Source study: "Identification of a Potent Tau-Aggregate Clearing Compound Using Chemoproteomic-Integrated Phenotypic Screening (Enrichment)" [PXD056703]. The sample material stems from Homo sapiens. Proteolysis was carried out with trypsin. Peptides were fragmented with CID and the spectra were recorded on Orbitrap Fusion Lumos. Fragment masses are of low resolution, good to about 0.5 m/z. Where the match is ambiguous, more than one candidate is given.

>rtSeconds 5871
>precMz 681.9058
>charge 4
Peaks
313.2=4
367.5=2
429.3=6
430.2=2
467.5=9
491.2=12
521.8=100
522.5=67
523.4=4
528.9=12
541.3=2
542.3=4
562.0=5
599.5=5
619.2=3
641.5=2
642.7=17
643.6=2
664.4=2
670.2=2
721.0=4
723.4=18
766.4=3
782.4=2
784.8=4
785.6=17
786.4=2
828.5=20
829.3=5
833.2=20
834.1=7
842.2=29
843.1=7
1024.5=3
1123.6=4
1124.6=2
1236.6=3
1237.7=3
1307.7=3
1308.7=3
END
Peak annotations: 367.5 y2²⁺, 429.3 b4, 430.2 b4 iso1, 521.8 b9²⁺, 599.5 y10³⁺, 642.7 y11³⁺, 723.4 y13³⁺, 766.4 y14³⁺, 782.4 b7-H2O, 785.6 y15³⁺, 828.5 y16³⁺, 833.2 b13-H2O²⁺ or y9-H2O²⁺, 842.2 y9²⁺ or b13²⁺, 1123.6 b10-H2O, 1124.6 b10-H2O iso1, 1236.6 b11-H2O, 1307.7 b12-H2O
Best candidate: EIEGEEIEIVLAK[TMT6plex]PPDK[TMT6plex]K[TMT6plex]
Confidence: near certain, 99%
Other contenders: none
Modifications: a TMT 6/10/11-plex tag on K13, a TMT 6/10/11-plex tag on K17 and a TMT 6/10/11-plex tag on K18
Chemical formula: C115[13C]12H213N24[15N]3O37
Monoisotopic mass: 2723.5929 Da
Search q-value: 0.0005
Species: Homo sapiens
Residues the ladder does not order: E1-I2, E6-I7, V10-D16